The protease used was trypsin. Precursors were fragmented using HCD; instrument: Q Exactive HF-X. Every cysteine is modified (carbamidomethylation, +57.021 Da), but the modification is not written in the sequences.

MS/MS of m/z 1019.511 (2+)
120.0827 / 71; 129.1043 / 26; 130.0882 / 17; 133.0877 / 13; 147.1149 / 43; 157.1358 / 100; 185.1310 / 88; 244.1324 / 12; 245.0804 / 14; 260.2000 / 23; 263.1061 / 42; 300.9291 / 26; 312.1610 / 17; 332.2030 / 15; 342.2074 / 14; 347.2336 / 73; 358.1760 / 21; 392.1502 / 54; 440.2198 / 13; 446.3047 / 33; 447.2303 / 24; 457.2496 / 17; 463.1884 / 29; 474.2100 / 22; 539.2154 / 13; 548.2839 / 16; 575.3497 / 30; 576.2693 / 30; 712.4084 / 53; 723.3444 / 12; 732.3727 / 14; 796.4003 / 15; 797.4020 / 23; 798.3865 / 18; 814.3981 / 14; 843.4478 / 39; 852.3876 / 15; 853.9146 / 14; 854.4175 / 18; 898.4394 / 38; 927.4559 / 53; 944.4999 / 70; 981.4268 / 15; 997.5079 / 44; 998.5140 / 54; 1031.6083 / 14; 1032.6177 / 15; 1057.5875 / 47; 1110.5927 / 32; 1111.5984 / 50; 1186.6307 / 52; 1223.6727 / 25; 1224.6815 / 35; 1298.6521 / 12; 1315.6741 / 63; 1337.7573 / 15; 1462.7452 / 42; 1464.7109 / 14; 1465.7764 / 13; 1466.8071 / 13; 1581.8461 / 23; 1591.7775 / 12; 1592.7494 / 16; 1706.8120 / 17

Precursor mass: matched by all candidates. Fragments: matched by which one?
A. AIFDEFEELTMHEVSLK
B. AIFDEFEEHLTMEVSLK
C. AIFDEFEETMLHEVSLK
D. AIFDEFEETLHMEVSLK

Chosen: A (AIFDEFEELTMHEVSLK). Ion matches (b and y): 23 for A, 20 for B, 21 for C and 21 for D.

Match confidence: 0.99
Peak identities:
- y1 +K, 147.1149
- y2 +L, 260.2000
- y3 +S, 347.2336
- y4 +V, 446.3047
- y5 +E, 575.3497
- y6 +H, 712.4084
- y7 +M, 843.4478
- y8 +T, 944.4999
- y9 +L, 1057.5875
- y10 +E, 1186.6307
- y11 +E, 1315.6741
- y12 +F, 1462.7452
- y13 +E, 1591.7775
- y13²⁺, 796.4003
- y14 +D, 1706.8120
- y14²⁺, 853.9146
- y15²⁺ +F, 927.4559
- b2 +AI, 185.1310
- b3 +F, 332.2030
- b4 +D, 447.2303
- b5 +E, 576.2693
- b6 +F, 723.3444
- b7 +E, 852.3876
- b8 +E, 981.4268
- y1-H2O, 129.1043
- y1-NH3, 130.0882
- y11-NH3, 1298.6521
- a2, 157.1358
- internal-DE, 245.0804
- internal-FD, 263.1061
- internal-FDE, 392.1502
- immonium F, 120.0827
- y14²⁺ M+1, 854.4175